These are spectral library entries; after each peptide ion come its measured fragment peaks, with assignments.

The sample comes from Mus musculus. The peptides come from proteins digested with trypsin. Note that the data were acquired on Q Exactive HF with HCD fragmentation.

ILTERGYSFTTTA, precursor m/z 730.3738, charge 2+
102.055, 120 <imm(E)>;
110.071, 93;
120.081, 960 <imm(F)>;
129.102, 282;
130.087, 214;
136.076, 169 <imm(Y)>;
141.066, 160;
147.113, 320;
159.077, 228;
167.081, 96;
173.092, 194 <y(2)-H2O>;
175.107, 197 <internal-TT-CO>;
185.092, 420 <internal-TT-H2O>;
187.071, 222;
191.103, 999 <y(2)>;
199.180, 642 <a(2)>;
200.140, 112;
201.123, 89;
203.103, 371 <internal-TT>;
216.924, 508;
227.175, 341 <b(2)>;
230.114, 101;
240.134, 90;
256.129, 238;
258.145, 224;
263.103, 183;
274.140, 109 <y(3)-H2O>;
276.155, 206;
286.139, 95;
292.151, 151 <y(3)>;
301.338, 141;
357.176, 152;
520.270, 95;
575.797, 95 <b(10)-H2O^2>;
579.003, 122;
617.321, 151;
626.321, 110 <b(11)-H2O^2>;
676.842, 116 <b(12)-H2O^2>;
712.367, 282;
756.328, 191;
756.824, 621;
805.453, 113 <a(7)>;
812.336, 99;
833.448, 234 <b(7)>;
902.471, 110 <b(8)-H2O>;
920.479, 301 <b(8)>;
924.422, 160;
925.456, 166;
925.974, 116;
1007.459, 108;
1037.506, 124;
1039.559, 235 <a(9)>;
1067.552, 454 <b(9)>;
1124.583, 170;
1125.563, 125;
1140.605, 163 <a(10)>;
1150.577, 174;
1168.604, 347 <b(10)>;
1225.621, 124;
1233.575, 253 <y(11)>;
1236.488, 91;
1241.643, 187;
1251.633, 217 <b(11)-H2O>;
1269.653, 196 <b(11)>
P(correct): 99%

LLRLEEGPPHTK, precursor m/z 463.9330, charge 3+
101.071, 116;
102.055, 250 <imm(E)>;
104.053, 86;
106.050, 199;
110.072, 447 <imm(H)>;
112.087, 88 <imm(R-NH3)>;
113.071, 95;
120.081, 999;
127.087, 137;
129.102, 613 <y(1)-H2O>;
130.086, 571 <y(1)-NH3>;
136.076, 494;
143.118, 89;
147.113, 649 <y(1)>;
155.081, 176;
157.097, 151;
157.134, 118;
199.181, 210 <a(2)>;
201.124, 168;
216.271, 218;
216.293, 516;
216.317, 206;
216.865, 86;
216.903, 256;
235.120, 236;
248.161, 224 <y(2)>;
249.124, 179;
258.144, 202;
290.166, 138 <y(5)^2>;
301.326, 221;
318.677, 108 <y(6)^2>;
335.226, 93;
361.026, 126;
367.207, 118 <y(3)-H2O>;
385.221, 139 <y(3)>;
431.088, 140;
482.272, 413 <y(4)>;
495.760, 162;
504.766, 174;
558.339, 235;
564.780, 86;
572.297, 176;
572.393, 118;
579.325, 245 <y(5)>;
581.325, 90;
582.313, 185 <y(10)^2>;
583.326, 103;
586.301, 84;
597.408, 88 <a(5)>;
620.842, 98;
625.405, 304 <b(5)>;
629.852, 220 <y(11)-H2O^2>;
630.342, 165 <y(11)-NH3^2>;
636.345, 201 <y(6)>;
638.853, 403 <y(11)^2>;
641.365, 106;
665.316, 86;
669.445, 248;
695.334, 166;
698.381, 114;
714.389, 129;
754.443, 144 <b(6)>;
811.469, 410 <b(7)>;
822.418, 84
P(correct): 99%

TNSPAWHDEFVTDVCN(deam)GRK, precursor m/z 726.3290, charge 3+
101.071, 202;
110.071, 209 <imm(H)>;
120.081, 409 <imm(F)>;
129.066, 258;
129.102, 247 <y(1)-H2O>;
130.086, 118 <y(1)-NH3>;
136.075, 144;
147.113, 289 <y(1)>;
171.077, 190;
185.165, 130;
199.071, 192 <b(2)-NH3>;
212.103, 139;
213.159, 167;
216.098, 999 <b(2)>;
217.081, 113 <internal-TD>;
230.113, 202;
232.139, 158;
261.155, 385;
272.160, 114;
287.135, 146;
301.334, 315;
303.130, 330 <b(3)>;
360.235, 882 <y(3)>;
382.209, 181;
390.200, 117;
400.219, 258;
447.210, 239 <y(8)^2>;
450.177, 122;
475.261, 386 <y(4)>;
503.282, 213;
570.742, 113;
578.270, 901 <y(5)>;
579.266, 344;
582.307, 214;
590.820, 113;
607.277, 144;
640.344, 220;
641.346, 247;
669.856, 183;
677.336, 567 <y(6)>;
717.393, 239;
717.886, 263;
753.429, 294;
760.845, 202 <y(13)^2>;
792.365, 490 <y(7)>;
853.878, 175 <y(14)^2>;
854.395, 127;
868.448, 313;
869.438, 149;
875.395, 113 <y(8)-H2O>;
893.412, 763 <y(8)>;
929.416, 116 <y(16)-NH3^2>;
937.929, 374 <y(16)^2>;
938.917, 173;
939.488, 861;
972.426, 150 <y(17)-H2O^2>;
981.438, 224 <y(17)^2>;
981.947, 304 <y(17)^2 iso1>;
992.476, 145 <y(9)>;
1038.441, 199 <b(9)>;
1052.573, 540;
1185.504, 261 <b(10)>;
1191.621, 114;
1383.602, 136 <y(12)>
P(correct): 99%

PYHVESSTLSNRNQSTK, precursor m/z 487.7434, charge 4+
101.071, 204 <imm(Q)>;
102.055, 57 <imm(E)>;
105.066, 34;
110.072, 130 <imm(H)>;
125.108, 47;
129.102, 113 <y(1)-H2O>;
130.087, 91 <y(1)-NH3>;
147.113, 212 <y(1)>;
155.118, 69;
173.129, 399;
181.062, 37;
183.113, 46;
187.144, 43;
201.124, 395;
216.098, 90;
218.541, 57;
218.568, 100;
241.082, 65;
258.109, 85;
260.197, 125;
301.129, 60;
301.337, 33;
311.171, 44;
313.651, 63 <b(5)^2>;
357.172, 53;
370.245, 50;
371.232, 54;
378.698, 276;
379.694, 34;
387.151, 66;
387.702, 105;
388.257, 79;
398.183, 145 <b(3)>;
422.708, 94;
428.197, 47;
430.277, 176;
431.221, 93;
436.259, 56;
467.740, 103 <y(8)^2>;
478.788, 118;
498.186, 38;
499.290, 39;
517.298, 185;
524.280, 100 <y(9)^2>;
563.286, 48 <y(15)^3>;
571.544, 33;
574.805, 78 <y(10)^2>;
601.383, 35;
618.322, 75 <y(11)^2>;
628.326, 67;
646.341, 441;
661.837, 87 <y(12)^2>;
715.328, 38;
726.358, 42 <y(13)^2>;
729.435, 38;
756.383, 104;
757.373, 262;
774.399, 520;
826.394, 41;
843.420, 101;
844.416, 143 <y(15)^2>;
861.431, 999;
871.423, 115;
872.415, 41
P(correct): 99%